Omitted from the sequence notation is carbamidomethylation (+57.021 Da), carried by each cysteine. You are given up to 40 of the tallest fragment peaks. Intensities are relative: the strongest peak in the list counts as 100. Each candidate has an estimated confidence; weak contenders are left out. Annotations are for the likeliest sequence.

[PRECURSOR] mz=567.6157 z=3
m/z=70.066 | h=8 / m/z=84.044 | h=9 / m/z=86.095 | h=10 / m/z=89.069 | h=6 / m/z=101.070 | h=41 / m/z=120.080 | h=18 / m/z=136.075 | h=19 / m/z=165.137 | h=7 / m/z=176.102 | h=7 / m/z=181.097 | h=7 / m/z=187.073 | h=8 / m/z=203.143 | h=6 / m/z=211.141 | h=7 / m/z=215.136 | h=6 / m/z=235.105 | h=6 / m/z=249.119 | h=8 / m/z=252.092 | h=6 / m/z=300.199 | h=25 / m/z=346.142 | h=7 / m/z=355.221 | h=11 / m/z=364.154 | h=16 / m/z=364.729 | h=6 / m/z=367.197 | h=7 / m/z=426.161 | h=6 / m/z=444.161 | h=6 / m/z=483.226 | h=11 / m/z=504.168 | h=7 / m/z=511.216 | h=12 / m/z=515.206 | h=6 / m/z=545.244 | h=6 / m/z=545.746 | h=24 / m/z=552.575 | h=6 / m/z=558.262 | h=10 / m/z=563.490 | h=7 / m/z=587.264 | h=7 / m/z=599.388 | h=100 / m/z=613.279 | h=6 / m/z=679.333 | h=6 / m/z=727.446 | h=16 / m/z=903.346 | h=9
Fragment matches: 599.388 y5+ | 300.199 y5++ | 727.446 y6+ +Q | 249.119 b2+ +FT | 364.154 b3+ +D | 511.216 b4+ +F | 903.346 b7+ +YND | 355.221 y6-H2O++ | 346.142 b3-H2O+ | 483.226 a4+ | 187.073 int. DA | 70.066 immonium P | 84.044 immonium Q-NH3 | 86.095 immonium L/I | 101.070 immonium Q | 120.080 immonium F | 136.075 immonium Y
Putative IDs:
1) FTDFYNDAQPITLR | probable
Elemental formula: C78H113N19O24
Calculated monoisotopic mass: 1699.8206 Da
Error: +2.8 ppm
Share of listed intensity explained: 66%
Species: Haloferax mediterranei

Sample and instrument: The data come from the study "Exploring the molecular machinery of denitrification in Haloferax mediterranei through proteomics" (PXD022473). Sample species: Haloferax mediterranei ATCC 33500. Experimental condition: strain: R-4 (ATCC 33500); material: membrane fraction (detergent micelles); genotype: wild type; treatment: anaerobic with 50 mM nitrate (denitrifying); time: 6 days anaerobic incubation; medium: 20% salt water with 0.5% yeast extract; extract: Triton X-100 solubilised membrane proteins; method: reversed-phase peptide LC, positive ESI QTOF, Auto MS/MS. Digestion enzyme: trypsin. Frag. method: CID.